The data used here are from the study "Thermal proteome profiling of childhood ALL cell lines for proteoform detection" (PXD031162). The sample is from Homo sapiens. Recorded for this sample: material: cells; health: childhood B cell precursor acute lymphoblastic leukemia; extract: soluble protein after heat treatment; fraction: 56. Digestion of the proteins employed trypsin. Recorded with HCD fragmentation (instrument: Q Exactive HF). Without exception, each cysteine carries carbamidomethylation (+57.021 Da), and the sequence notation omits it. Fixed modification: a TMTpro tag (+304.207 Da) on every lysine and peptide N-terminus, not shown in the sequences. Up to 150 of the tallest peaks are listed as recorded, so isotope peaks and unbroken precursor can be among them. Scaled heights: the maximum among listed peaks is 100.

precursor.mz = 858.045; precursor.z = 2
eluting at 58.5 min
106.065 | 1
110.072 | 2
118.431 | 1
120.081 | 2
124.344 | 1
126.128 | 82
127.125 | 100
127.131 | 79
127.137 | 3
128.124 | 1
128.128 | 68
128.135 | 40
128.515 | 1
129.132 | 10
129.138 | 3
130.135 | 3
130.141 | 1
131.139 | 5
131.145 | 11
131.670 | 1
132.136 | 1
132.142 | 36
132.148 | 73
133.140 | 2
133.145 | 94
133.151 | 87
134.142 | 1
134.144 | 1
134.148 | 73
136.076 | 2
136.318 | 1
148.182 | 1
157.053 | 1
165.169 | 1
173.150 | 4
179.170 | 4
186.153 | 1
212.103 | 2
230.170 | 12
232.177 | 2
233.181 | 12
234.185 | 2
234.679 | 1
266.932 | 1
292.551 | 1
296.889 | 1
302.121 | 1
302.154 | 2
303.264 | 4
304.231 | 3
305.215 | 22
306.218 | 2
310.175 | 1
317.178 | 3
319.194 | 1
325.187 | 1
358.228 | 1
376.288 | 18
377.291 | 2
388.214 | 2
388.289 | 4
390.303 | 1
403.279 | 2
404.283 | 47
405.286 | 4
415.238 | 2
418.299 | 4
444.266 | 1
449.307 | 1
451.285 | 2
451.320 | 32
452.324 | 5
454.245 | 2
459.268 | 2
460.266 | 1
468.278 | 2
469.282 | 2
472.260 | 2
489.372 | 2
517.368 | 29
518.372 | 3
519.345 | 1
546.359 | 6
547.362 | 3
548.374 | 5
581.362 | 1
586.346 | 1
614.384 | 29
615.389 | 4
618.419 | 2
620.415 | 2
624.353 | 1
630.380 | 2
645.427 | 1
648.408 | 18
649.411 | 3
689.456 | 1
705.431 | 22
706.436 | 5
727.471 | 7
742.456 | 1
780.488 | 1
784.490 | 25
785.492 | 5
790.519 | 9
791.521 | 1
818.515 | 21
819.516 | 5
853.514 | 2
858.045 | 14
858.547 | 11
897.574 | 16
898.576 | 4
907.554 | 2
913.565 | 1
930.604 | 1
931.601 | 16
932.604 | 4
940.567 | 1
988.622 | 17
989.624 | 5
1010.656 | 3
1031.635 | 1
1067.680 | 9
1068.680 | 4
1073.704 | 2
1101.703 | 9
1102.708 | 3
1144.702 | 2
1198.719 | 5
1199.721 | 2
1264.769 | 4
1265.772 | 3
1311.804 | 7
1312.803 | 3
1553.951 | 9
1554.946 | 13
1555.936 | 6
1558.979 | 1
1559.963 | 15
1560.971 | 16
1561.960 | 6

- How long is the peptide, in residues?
  10 residues in total.

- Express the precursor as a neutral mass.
  Take the m/z, subtract 1.00728, multiply what remains by 2, and you get 1714.075 Da.

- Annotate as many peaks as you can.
  127.125  reporter
133.145  reporter
133.151  reporter
126.128  reporter
127.131  reporter
132.148  reporter
134.148  reporter
128.128  reporter
404.283  b1
128.135  reporter
132.142  reporter
451.320  y1
517.368  b2
614.384  y2
784.490  y4
705.431  b4
305.215  cleaved tag
818.515  b5
376.288  a1
648.408  b3
988.622  b7
897.574  y5
931.601  b6
858.045  parent++
131.145  reporter
858.547  parent++ isotope
129.132  reporter
1067.680  y7
790.519  a5
1101.703  b8
727.471  y3
1311.804  y9
452.324  y1 isotope
131.139  reporter
819.516  b5 isotope
1198.719  y8
785.492  y4 isotope
706.436  b4 isotope
989.624  b7 isotope
898.576  y5 isotope
1068.680  y7 isotope
405.286  b1 isotope
1264.769  b9
932.604  b6 isotope
615.389  y2 isotope
129.138  reporter
518.372  b2 isotope
1102.708  b8 isotope
1312.803  y9 isotope
1265.772  b9 isotope
127.137  reporter
649.411  b3 isotope
1010.656  y6
130.135  reporter
1199.721  y8 isotope
489.372  a2
620.415  a3
377.291  a1 isotope
136.076  imm. Y
306.218  cleaved tag isotope
1073.704  a8
133.140  reporter
302.154  int(LMG)
415.238  int(LMGI)
130.141  reporter
791.521  a5 isotope
134.142  reporter
128.124  reporter
132.136  reporter
134.144  reporter

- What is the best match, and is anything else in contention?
  VLMGILGIYK
Conf.: 0.99

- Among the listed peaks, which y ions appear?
  y1, y2, y3, y4, y5, y6, y7, y8 and y9.

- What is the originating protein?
  SCY1-like protein 2 (SCYL2, Q6P3W7), residues 542 to 551.

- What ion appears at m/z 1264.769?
  Assignment for m/z 1264.769: b9, i.e. the first 9 residues (VLMGILGIY), charge 1+.